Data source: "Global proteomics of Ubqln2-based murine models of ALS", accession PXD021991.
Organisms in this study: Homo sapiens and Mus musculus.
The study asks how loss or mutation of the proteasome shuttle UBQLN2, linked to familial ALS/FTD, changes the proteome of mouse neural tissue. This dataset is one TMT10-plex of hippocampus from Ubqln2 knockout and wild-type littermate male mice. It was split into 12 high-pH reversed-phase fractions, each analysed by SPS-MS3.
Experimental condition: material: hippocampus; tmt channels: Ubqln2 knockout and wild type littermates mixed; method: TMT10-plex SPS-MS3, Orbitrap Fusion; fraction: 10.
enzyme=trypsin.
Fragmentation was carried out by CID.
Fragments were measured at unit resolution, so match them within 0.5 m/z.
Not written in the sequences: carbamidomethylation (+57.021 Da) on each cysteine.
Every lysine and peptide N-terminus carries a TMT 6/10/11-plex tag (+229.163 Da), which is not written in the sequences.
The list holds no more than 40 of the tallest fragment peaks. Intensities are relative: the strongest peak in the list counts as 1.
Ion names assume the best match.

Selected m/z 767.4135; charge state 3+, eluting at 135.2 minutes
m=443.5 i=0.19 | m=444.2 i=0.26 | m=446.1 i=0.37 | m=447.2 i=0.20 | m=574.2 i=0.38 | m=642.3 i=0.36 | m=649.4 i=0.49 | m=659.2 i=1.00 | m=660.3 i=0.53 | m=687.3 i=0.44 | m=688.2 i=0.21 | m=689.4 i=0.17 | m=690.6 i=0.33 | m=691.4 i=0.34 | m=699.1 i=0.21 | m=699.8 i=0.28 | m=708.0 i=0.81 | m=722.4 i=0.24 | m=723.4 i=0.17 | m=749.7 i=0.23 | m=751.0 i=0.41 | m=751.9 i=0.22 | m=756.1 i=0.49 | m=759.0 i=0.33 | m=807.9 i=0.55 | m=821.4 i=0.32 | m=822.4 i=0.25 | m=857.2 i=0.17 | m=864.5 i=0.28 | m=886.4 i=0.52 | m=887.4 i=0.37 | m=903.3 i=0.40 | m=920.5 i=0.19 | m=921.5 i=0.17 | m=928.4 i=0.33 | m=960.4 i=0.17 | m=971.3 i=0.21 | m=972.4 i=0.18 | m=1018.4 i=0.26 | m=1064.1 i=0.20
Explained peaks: y4 446.1, y5 574.2, y6 687.3, y9 971.3, y12^2+ 642.3, y14^2+ 699.8, y16^2+ 821.4, b4 659.2, b6 903.3, b7 960.4, b12^2+ 722.4, b13^2+ 751.0, b14^2+ 807.9, b16^2+ 928.4, b4 isotope 660.3, y6 isotope 688.2
Top candidate: TQSLPFGGPSQNGLLQGDVR (confidence 0.99)
PTMs: only the fixed ones; Explained intensity: 47%; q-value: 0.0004; From protein: Adhesion G protein-coupled receptor A1 (Adgra1, Q8C4G9); Residues: 535-554; Species: Mus musculus; Measured neutral mass: 2299.219 Da